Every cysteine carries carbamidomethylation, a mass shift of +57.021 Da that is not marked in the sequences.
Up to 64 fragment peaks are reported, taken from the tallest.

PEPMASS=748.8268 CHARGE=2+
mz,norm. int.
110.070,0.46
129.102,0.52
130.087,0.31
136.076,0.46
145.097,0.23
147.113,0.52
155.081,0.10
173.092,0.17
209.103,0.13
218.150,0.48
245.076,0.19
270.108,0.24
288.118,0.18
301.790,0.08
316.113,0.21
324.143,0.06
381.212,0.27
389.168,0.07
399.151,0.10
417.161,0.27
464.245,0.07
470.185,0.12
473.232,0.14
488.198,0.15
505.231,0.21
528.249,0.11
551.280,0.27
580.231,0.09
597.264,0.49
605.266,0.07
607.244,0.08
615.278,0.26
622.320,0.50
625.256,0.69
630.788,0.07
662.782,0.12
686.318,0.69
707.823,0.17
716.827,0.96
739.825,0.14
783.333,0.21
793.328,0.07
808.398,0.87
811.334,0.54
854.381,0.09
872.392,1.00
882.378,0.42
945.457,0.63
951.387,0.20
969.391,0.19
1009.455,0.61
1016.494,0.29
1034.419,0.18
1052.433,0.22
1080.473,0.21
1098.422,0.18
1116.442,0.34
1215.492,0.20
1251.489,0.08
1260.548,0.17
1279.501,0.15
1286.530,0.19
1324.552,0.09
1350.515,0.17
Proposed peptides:
  ATDEAHWASM(+15.99)YAK, probability 0.99
Mods: oxidation on M10; Elemental formula: C65H93N17O22S; Precursor mass error: -0.8 ppm; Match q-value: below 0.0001; Protein's organism: Sordaria macrospora; Neutral mass: 1495.639 Da; Residues the ladder does not order: A1-T2
Ions assigned: 110.070 = imm. H; 129.102 = y1-H2O; 130.087 = y1-NH3; 136.076 = imm. Y; 145.097 = a2; 147.113 = y1; 155.081 = b2-H2O; 173.092 = b2; 209.103 = int AH; 218.150 = y2; 245.076 = int DE; 270.108 = b3-H2O; 288.118 = b3; 316.113 = int DEA; 324.143 = int HW; 381.212 = y3; 389.168 = a4; 399.151 = b4-H2O; 417.161 = b4; 470.185 = b5-H2O; 473.232 = y8-CH4SO²⁺; 488.198 = b5; 505.231 = y8²⁺; 528.249 = y4; 551.280 = y5-CH4SO; 597.264 = y5-H2O; 605.266 = y10²⁺; 607.244 = b6-H2O; 615.278 = y5; 622.320 = y6-CH4SO; 625.256 = b6; 630.788 = y11-CH4SO²⁺; 662.782 = y11²⁺; 686.318 = y6; 716.827 = precursor-CH4SO²⁺; 739.825 = precursor-H2O²⁺; 793.328 = b7-H2O; 808.398 = y7-CH4SO; 811.334 = b7; 854.381 = y7-H2O; 872.392 = y7; 882.378 = b8; 945.457 = y8-CH4SO; 951.387 = b9-H2O; 969.391 = b9; 1009.455 = y8; 1016.494 = y9-CH4SO; 1098.422 = b10-H2O; 1116.442 = b10; 1279.501 = b11; 1324.552 = y11

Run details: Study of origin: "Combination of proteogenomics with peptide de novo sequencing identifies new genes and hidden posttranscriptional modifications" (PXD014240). The sample was sourced from Sordaria macrospora. The sample: strain: R19027 (wild type); genotype: wild type; genome: PRJNA391581; material: mycelium; time: 7 days; medium: BMM liquid medium; method: trypsin digestion, pH 8. The protease here was trypsin.